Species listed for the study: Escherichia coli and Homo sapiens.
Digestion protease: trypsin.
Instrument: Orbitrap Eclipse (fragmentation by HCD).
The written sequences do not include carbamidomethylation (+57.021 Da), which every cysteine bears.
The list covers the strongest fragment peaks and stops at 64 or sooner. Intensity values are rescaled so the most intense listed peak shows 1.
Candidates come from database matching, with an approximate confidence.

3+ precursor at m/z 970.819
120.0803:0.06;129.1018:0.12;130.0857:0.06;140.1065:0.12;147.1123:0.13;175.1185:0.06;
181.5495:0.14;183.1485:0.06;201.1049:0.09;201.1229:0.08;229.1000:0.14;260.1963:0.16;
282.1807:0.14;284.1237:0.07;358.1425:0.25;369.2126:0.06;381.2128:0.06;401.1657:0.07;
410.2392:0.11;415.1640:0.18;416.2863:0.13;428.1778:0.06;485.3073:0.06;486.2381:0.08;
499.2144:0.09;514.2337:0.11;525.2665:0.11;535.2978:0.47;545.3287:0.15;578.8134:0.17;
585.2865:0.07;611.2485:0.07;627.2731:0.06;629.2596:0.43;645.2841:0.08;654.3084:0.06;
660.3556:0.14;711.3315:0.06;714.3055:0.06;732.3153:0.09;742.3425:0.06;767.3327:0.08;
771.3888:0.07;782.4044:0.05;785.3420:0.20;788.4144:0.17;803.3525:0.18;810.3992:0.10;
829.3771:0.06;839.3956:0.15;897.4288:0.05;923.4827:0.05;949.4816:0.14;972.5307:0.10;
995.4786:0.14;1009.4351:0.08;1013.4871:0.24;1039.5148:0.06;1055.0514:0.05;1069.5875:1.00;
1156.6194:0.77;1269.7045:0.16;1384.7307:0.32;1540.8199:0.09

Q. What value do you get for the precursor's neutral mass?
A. The expression (m/z − 1.00728) × 3 evaluates to 2909.435 Da.

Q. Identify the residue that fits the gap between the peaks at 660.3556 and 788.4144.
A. The residue mass of glutamine (Q) is 128.0586, which matches the gap of 128.0588.

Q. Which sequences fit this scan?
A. ATESGAQSAPLPMEGVDISPK[+56.0262]QDEGVLK
Confidence: fairly confident, 90%

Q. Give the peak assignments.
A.
129.1018,y1-H2O
130.0857,y1-NH3
147.1123,y1
201.1049,internal-PM-CO
201.1229,internal-IS
229.1000,internal-PM
260.1963,y2
282.1807,internal-PK[+56.0262]
284.1237,b3-H2O
358.1425,internal-PME
369.2126,internal-SPK[+56.0262]
401.1657,internal-EGVD
410.2392,internal-PK[+56.0262]Q
415.1640,internal-PMEG
416.2863,y4
428.1778,b5-H2O
499.2144,b6-H2O
514.2337,internal-PMEGV
525.2665,internal-PK[+56.0262]QD
535.2978,y9++
545.3287,y5
578.8134,y10++
627.2731,b7-H2O
629.2596,internal-PMEGVD
645.2841,b7
654.3084,internal-PK[+56.0262]QDE
660.3556,y6
711.3315,internal-PK[+56.0262]QDEG
714.3055,b8-H2O
732.3153,b8
771.3888,y7-NH3
785.3420,b9-H2O
788.4144,y7
803.3525,b9
949.4816,y17++
972.5307,y8
995.4786,b11-H2O
1013.4871,b11
1069.5875,y9
1156.6194,y10
1269.7045,y11
1384.7307,y12
1540.8199,y14

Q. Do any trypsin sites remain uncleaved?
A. No.

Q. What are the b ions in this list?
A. b7, b8, b9 and b11.

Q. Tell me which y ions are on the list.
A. y1, y2, y4, y5, y6, y7, y8, y9, y10, y11, y12, y14 and y17.